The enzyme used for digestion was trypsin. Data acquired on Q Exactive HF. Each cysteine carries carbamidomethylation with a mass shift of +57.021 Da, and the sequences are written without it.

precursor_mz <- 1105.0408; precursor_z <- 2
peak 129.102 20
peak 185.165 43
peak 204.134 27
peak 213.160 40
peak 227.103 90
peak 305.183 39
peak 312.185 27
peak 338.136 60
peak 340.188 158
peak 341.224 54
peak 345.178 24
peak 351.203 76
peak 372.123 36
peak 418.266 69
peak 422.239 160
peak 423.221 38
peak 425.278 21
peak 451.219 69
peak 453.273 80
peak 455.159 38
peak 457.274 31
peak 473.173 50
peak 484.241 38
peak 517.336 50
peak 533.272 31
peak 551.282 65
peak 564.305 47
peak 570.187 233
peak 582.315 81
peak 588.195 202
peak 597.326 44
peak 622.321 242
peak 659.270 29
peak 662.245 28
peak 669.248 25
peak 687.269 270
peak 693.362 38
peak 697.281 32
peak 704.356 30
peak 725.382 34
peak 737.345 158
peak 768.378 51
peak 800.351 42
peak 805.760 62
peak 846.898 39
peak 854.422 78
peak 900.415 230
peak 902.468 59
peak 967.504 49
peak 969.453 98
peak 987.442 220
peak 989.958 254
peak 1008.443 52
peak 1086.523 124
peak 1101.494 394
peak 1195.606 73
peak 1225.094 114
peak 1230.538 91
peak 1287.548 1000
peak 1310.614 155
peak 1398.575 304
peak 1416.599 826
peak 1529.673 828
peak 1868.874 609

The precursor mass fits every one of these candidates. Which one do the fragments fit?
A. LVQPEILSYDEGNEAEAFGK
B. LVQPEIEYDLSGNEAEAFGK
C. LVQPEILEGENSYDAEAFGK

C fits best. The b and y ion matches total 10 for A, 9 for B and 16 for C.

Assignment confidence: 0.99
Ion assignments: 204.134: y2, 351.203: y3, 422.239: y4, 551.282: y5, 622.321: y6, 737.345: y7, 900.415: y8, 987.442: y9, 1101.494: y10, 1230.538: y11, 1287.548: y12, 1416.599: y13, 1529.673: y14, 1868.874: y17, 213.160: b2, 341.224: b3, 129.102: y1-H2O, 533.272: y5-H2O, 1398.575: y13-H2O, 989.958: y18-H2O^2+, 185.165: a2, 227.103: PE internal, 340.188: PEI internal, 453.273: PEIL internal, 582.315: PEILE internal